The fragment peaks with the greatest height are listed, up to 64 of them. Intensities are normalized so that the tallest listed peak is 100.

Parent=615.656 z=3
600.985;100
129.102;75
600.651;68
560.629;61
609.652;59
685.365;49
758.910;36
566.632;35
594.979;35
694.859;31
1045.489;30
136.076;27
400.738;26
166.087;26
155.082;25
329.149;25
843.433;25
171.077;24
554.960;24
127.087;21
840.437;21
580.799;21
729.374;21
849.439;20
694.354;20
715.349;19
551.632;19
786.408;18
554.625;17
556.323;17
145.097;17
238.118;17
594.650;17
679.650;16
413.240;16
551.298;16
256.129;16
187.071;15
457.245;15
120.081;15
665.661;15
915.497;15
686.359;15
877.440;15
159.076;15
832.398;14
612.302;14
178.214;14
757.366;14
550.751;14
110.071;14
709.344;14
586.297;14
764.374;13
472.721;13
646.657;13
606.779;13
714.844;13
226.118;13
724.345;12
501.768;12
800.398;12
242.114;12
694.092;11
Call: LRQASETGSDSKKKYF
P(correct): 0.99
Matched intensity: 36% | Backbone bonds with an ion: 10 of 15 | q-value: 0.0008 | Protein match: Protocadherin-1 (PCDH1, Q08174) | Residues: 442-457 | Species: Homo sapiens | Order not shown by the fragments: L1-Q3, A4-S5, S11-K13
Matched peaks:
imm. F 120.081
b2-NH3(2+) 127.087
imm. Y 136.076
y1 166.087
y2 329.149
y6(2+) 400.738
y3 457.245
y8(2+) 501.768
b5 556.323
y10(2+) 580.799
parent-H2O(3+) 609.652
b6 685.365
b13-NH3(2+) 686.359
b13(2+) 694.859
y13-H2O(2+) 715.349
y13(2+) 724.345
b14(2+) 758.910
b7 786.408
b15(2+) 840.437
b8 843.433
y7 915.497
b10 1045.489

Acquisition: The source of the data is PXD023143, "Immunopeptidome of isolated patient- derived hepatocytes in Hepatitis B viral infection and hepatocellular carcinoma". Sample: Homo sapiens. Recorded for this sample: extract: HLA-I bound peptides (immunoprecipitation). Protease treatment was omitted before the peptides were measured. MS2 spectra: HCD, acquired on Orbitrap Fusion Lumos.